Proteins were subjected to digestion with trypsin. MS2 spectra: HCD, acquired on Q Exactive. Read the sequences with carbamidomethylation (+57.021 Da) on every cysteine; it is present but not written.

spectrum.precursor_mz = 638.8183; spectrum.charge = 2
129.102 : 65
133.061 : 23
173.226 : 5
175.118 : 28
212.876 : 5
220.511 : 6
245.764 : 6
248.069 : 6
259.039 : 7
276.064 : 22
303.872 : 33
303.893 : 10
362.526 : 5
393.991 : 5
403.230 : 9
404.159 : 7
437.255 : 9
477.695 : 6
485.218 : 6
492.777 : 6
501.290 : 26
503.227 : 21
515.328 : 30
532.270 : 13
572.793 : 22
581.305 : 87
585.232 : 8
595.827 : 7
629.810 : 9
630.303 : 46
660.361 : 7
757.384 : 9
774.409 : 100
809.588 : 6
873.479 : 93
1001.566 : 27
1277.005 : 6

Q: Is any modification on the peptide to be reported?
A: No, none to report.

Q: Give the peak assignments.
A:
| m/z | ion |
|---|---|
| 175.118 | y(1) |
| 248.069 | a(2) |
| 276.064 | b(2) |
| 403.230 | y(3) |
| 404.159 | b(3) |
| 485.218 | b(4)-H2O |
| 492.777 | y(8)-NH3^2 |
| 501.290 | y(8)^2 |
| 503.227 | b(4) |
| 532.270 | y(4) |
| 572.793 | y(9)-NH3^2 |
| 581.305 | y(9)^2 |
| 629.810 | precursor-H2O^2 |
| 630.303 | precursor-NH3^2 |
| 660.361 | y(5) |
| 757.384 | y(6)-NH3 |
| 774.409 | y(6) |
| 873.479 | y(7) |
| 1001.566 | y(8) |

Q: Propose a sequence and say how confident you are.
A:
1. DCKVNKEVER [very strong, 99%]

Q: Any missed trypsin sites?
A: The chain stayed uncut after K3 and K6, which makes 2.

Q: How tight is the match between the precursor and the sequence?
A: That is an error of -1.6 ppm, since the calculated m/z is 638.8193.

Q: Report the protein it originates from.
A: Glutamine amidotransferase-like class 1 domain-containing protein 3, mitochondrial (GATD3, P0DPI2), residues 152 to 161.

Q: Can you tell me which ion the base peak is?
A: The peak at m/z 774.409 belongs to y(6), i.e. the last 6 residues (NKEVER), charge 1+.